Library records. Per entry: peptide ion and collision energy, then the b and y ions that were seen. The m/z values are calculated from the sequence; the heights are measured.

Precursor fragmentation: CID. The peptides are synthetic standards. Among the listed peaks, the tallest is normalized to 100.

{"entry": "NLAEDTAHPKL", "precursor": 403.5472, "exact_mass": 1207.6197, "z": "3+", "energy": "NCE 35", "moz": [132.102, 179.128, 228.134, 247.658, 260.197, 283.176, 299.171, 333.700, 357.250, 391.214, 426.696, 428.214, 455.735, 491.254, 494.309, 539.270, 543.241, 547.796, 565.346, 644.289, 666.393, 715.326, 781.420, 852.385, 910.463], "int": [1, 1, 10, 1, 1, 1, 1, 2, 1, 1, 1, 1, 9, 100, 1, 1, 1, 3, 1, 1, 1, 1, 1, 1, 1], "ion": ["y1", "y3(2+)", "b2", "y4(2+)", "y2", "y5(2+)", "b3", "y6(2+)", "y3", "y7(2+)", "b8(2+)", "b4", "y8(2+)", "y9(2+)", "y4", "b10(2+)", "b5", "y10(2+)", "y5", "b6", "y6", "b7", "y7", "b8", "y8"]}

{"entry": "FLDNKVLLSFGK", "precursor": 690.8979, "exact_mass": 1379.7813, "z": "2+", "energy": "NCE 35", "moz": [204.134, 261.160, 351.203, 359.200, 376.187, 382.239, 438.235, 446.287, 472.284, 490.230, 503.308, 515.800, 551.319, 560.822, 589.334, 617.364, 617.845, 618.325, 664.403, 717.393, 763.471, 830.477, 891.566, 943.561, 1005.609, 1030.593, 1120.636, 1177.662, 1233.720, 1234.683], "int": [6, 11, 17, 4, 18, 2, 66, 15, 6, 35, 49, 6, 42, 100, 19, 47, 47, 28, 85, 34, 91, 42, 90, 71, 35, 18, 69, 14, 8, 21], "ion": ["y2", "b2", "y3", "b6(2+)", "b3", "y7(2+)", "y4", "y8(2+)", "b8(2+)", "b4", "y9(2+)", "b9(2+)", "y5", "y10(2+)", "b10(2+)", "y11(2+)", "b11(2+)", "b5", "y6", "b6", "y7", "b7", "y8", "b8", "y9", "b9", "y10", "b10", "y11", "b11"]}

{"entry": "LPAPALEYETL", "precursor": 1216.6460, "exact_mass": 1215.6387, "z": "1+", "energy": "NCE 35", "moz": [379.234, 450.271, 525.255, 563.355, 654.298, 692.398, 767.382, 838.419, 855.461, 935.472, 984.504, 1006.509, 1085.551, 1103.562], "int": [1, 20, 1, 15, 1, 39, 5, 1, 26, 100, 79, 21, 43, 22], "ion": ["b4", "b5", "y4", "b6", "y5", "b7", "y6", "y7", "b8", "y8", "b9", "y9", "b10", "y10"]}

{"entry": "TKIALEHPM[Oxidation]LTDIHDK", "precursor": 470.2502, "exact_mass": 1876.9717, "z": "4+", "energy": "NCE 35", "moz": [147.113, 171.432, 172.121, 200.103, 207.639, 230.150, 243.457, 256.645, 262.140, 265.157, 281.152, 297.508, 314.158, 328.703, 330.164, 343.234, 346.520, 362.515, 364.682, 384.214, 397.232, 399.199, 408.201, 414.271, 417.897, 421.224, 445.758, 451.215, 488.910, 493.934, 512.283, 512.589, 519.276, 527.355, 539.620, 543.268, 550.284, 575.818, 577.963, 592.982, 611.798, 626.342, 627.310, 656.398, 676.319, 683.855, 728.357, 732.861, 740.397, 768.380, 793.457, 841.441, 890.509, 1085.530, 1251.677, 1366.703], "int": [1, 1, 1, 5, 1, 17, 1, 81, 4, 1, 1, 1, 2, 1, 1, 8, 1, 10, 1, 4, 5, 16, 2, 3, 4, 2, 4, 9, 7, 1, 19, 19, 4, 6, 2, 14, 81, 6, 13, 3, 6, 2, 6, 2, 19, 100, 2, 59, 3, 38, 4, 1, 1, 1, 1, 1], "ion": ["y1", "y4(3+)", "b3(2+)", "y3(2+)", "b4(2+)", "b2", "y6(3+)", "y4(2+)", "y2", "b7(3+)", "y7(3+)", "b8(3+)", "y5(2+)", "b6(2+)", "y8(3+)", "b3", "b9(3+)", "y9(3+)", "y6(2+)", "b10(3+)", "b7(2+)", "y3", "y10(3+)", "b4", "b11(3+)", "y7(2+)", "b8(2+)", "y11(3+)", "y12(3+)", "b13(3+)", "y4", "y13(3+)", "b9(2+)", "b5", "b14(3+)", "y9(2+)", "y14(3+)", "b10(2+)", "b15(3+)", "y15(3+)", "y10(2+)", "b11(2+)", "y5", "b6", "y11(2+)", "b12(2+)", "y6", "y12(2+)", "b13(2+)", "y13(2+)", "b7", "y7", "b8", "y9", "b11", "b12"]}

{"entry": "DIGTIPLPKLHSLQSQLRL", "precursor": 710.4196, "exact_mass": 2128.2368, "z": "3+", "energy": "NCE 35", "moz": [201.147, 229.118, 265.176, 286.140, 288.203, 387.187, 401.287, 429.264, 468.282, 500.271, 529.346, 541.309, 593.353, 597.324, 636.869, 661.899, 693.411, 744.436, 757.440, 800.956, 807.461, 815.494, 857.520, 864.986, 872.036, 921.528, 922.559, 935.556, 944.552, 951.070, 999.578, 1007.612, 1048.640, 1081.611, 1185.699, 1194.695, 1272.731, 1322.790, 1419.843, 1600.906], "int": [3, 4, 1, 1, 1, 5, 1, 3, 1, 6, 1, 3, 3, 6, 6, 3, 6, 4, 2, 8, 6, 100, 10, 15, 16, 2, 5, 3, 6, 21, 28, 4, 1, 2, 1, 1, 1, 1, 1, 1], "ion": ["y3(2+)", "b2", "y4(2+)", "b3", "y2", "b4", "y3", "y7(2+)", "b9(2+)", "b5", "y4", "y9(2+)", "b11(2+)", "b6", "b12(2+)", "y11(2+)", "b13(2+)", "y6", "b14(2+)", "b15(2+)", "b8", "y14(2+)", "y7", "b16(2+)", "y15(2+)", "b17(2+)", "y16(2+)", "b9", "y8", "y17(2+)", "b18(2+)", "y18(2+)", "b10", "y9", "b11", "y10", "b12", "y11", "y12", "b15"]}